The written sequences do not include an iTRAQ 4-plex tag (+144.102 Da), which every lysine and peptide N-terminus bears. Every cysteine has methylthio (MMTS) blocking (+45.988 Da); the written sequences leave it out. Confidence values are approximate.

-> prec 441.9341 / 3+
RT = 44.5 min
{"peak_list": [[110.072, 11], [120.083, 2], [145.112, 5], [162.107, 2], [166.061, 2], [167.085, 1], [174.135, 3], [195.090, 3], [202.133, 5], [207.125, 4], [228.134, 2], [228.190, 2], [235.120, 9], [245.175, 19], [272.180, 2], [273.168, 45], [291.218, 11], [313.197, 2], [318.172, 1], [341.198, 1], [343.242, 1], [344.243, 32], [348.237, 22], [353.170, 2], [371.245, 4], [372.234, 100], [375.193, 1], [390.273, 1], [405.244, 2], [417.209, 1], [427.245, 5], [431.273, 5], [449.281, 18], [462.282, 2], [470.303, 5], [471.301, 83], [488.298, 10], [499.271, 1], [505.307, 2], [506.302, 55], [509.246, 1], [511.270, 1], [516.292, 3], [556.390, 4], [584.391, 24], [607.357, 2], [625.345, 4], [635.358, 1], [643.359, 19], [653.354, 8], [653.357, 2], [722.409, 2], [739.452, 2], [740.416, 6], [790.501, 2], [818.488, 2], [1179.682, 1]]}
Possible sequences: {"GAVVLPHGTGK": 0.99}
Mods: only the fixed ones; Theoretical neutral mass: 1322.7914 Da; Error: -8.2 ppm; Bond coverage: 10 of 10; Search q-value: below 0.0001; Protein: Large ribosomal subunit protein uL1 (rplA, B5ELW9); Protein positions: 61-71; Organism: Acidithiobacillus ferrooxidans; Precursor neutral mass: 1322.780 Da; Residues the ladder does not order: none
Peak labels: 291.218 y1 | 348.237 y2 | 449.281 y3 | 506.302 y4 | 643.359 y5 | 740.416 y6 | 202.133 b1 | 273.168 b2 | 372.234 b3 | 471.301 b4 | 584.391 b5 | 818.488 b7 | 431.273 y3-H2O | 488.298 y4-H2O | 625.345 y5-H2O | 722.409 y6-H2O | 174.135 a1 | 245.175 a2 | 344.243 a3 | 556.390 a5 | 790.501 a7 | 207.125 int. PH-CO | 235.120 int. PH | 110.072 imm(H)

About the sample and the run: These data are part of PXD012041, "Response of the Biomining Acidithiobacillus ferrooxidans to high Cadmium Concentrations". Derived from Acidithiobacillus ferrooxidans ATCC 53993. The study asks how the biomining acidophile Acidithiobacillus ferrooxidans ATCC 53993 copes with high cadmium concentrations. Cells grown without cadmium, cells adapted to 100 mM CdSO4 and cells given a 60 min shock in 75 mM CdSO4 were compared by iTRAQ 4-plex quantitative proteomics. The three labelled samples were pooled into one mix, which was injected three times as technical replicates. Digestion of the proteins employed trypsin. Instrument used: TripleTOF 5600.